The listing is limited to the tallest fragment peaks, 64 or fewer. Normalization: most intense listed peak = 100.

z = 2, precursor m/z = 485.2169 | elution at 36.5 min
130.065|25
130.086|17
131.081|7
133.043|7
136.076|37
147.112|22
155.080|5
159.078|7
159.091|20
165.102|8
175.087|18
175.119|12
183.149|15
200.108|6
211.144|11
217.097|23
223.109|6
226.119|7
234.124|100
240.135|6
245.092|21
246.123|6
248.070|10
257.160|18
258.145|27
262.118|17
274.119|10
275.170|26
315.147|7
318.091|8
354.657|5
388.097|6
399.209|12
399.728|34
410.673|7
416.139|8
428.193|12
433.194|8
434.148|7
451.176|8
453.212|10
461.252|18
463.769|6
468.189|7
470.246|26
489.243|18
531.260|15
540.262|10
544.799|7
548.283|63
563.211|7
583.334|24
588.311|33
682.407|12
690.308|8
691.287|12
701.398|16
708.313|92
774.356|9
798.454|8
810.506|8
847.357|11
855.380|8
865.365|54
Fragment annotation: 130.086 = y1-NH3, 133.043 = immonium C(cam), 147.112 = y1, 159.091 = immonium W, 234.124 = a2, 245.092 = b2-NH3, 246.123 = internal SW-CO, 248.070 = internal C[+57.0215]S, 257.160 = y2-H2O, 258.145 = y2-NH3, 262.118 = b2, 274.119 = internal SW, 275.170 = y2, 315.147 = internal WQ, 354.657 = y5(2+), 416.139 = internal C[+57.0215]SW-H2O, 428.193 = y6(2+), 434.148 = internal C[+57.0215]SW, 461.252 = y3, 531.260 = y4-NH3, 548.283 = y4, 690.308 = y5-H2O, 691.287 = y5-NH3, 708.313 = y5, 855.380 = y6
Match: NFC[+57.0215]SWQK
ID confidence: 0.99
Lower-ranked matches: -
Precursor mass error: +1.9 ppm | Protein match: A disintegrin and metalloproteinase with thrombospondin motifs 1 (Adamts1, P97857) | Protein positions: 332-338 | Organism: Mus musculus | Observed mass: 968.419 Da | Order not fixed by the main ion series: none

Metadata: The specimen is from Mus musculus. Digestion was done with trypsin. The fragmentation method was HCD, and the measurements were made on Q Exactive.